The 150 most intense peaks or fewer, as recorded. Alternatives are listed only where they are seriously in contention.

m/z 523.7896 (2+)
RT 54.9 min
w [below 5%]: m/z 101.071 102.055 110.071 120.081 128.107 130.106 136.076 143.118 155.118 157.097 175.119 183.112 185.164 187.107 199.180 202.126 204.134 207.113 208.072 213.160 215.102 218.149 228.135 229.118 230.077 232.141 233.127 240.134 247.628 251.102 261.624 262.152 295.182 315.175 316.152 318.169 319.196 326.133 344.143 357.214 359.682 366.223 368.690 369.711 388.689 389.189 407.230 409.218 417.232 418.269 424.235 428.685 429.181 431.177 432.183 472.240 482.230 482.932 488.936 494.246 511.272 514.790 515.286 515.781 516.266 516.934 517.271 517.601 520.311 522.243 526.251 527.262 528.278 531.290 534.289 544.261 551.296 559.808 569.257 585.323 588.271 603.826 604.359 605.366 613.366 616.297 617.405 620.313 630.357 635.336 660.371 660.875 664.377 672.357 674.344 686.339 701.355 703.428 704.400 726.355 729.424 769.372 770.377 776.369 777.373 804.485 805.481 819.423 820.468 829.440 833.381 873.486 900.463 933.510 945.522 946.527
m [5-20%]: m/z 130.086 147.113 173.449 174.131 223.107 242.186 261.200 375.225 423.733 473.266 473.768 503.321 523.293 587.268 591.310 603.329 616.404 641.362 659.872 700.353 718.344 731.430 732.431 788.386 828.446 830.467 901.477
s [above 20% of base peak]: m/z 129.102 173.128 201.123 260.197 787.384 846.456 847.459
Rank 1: TVDDLKDLK - 99%
Molecular formula: C45H79N11O17 | Error: -0.9 ppm | Source protein: Phosphoglycerate kinase (pgk, A0AA41K8E6) | Measured neutral mass: 1045.565 Da | Residues the ladder does not order: none
Peak annotations: a2 173.128 | y7 846.456 | y2 260.197 | y7 iso1 847.459 | b2 201.123 | y1-H2O 129.102 | b7 787.384 | y1 147.113 | b7 iso1 788.386 | y7^2 423.733 | y5 616.404 | y6 731.430 | y8^2 473.266 | a2 iso1 174.131 | y1-NH3 130.086 | y3 375.225 | y2-H2O 242.186 | y8^2 iso1 473.768 | y6 iso1 732.431 | y4 503.321 | y7-H2O 828.446 | y2 iso1 261.200 | b3 316.152 | VD-CO internal 187.107 | y3-H2O 357.214 | b7-H2O 769.372 | y7^2 iso1 424.235 | b4 431.177 | DDLK internal 472.240 | p-H2O^2 514.790 | y5 iso1 617.405 | b2 iso1 202.126 | b2-H2O 183.112 | b5-H2O 526.251 | b8 900.463 | y8 945.522 | b5 544.261 | DDL internal 344.143 | b6 672.357 | DL internal 229.118 | a5 516.266 | VD internal 215.102 | b7-H2O iso1 770.377 | y6^2 366.223 | y8 iso1 946.527 | y1-H2O iso1 130.106 | b4 iso1 432.183

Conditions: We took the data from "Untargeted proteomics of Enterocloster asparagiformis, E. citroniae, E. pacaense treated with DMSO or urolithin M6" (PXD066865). Sample conditions: material: cell lysate; treatment: vehicle (DMSO); time: 4 h. Digestion: trypsin. Instrument | Orbitrap Fusion.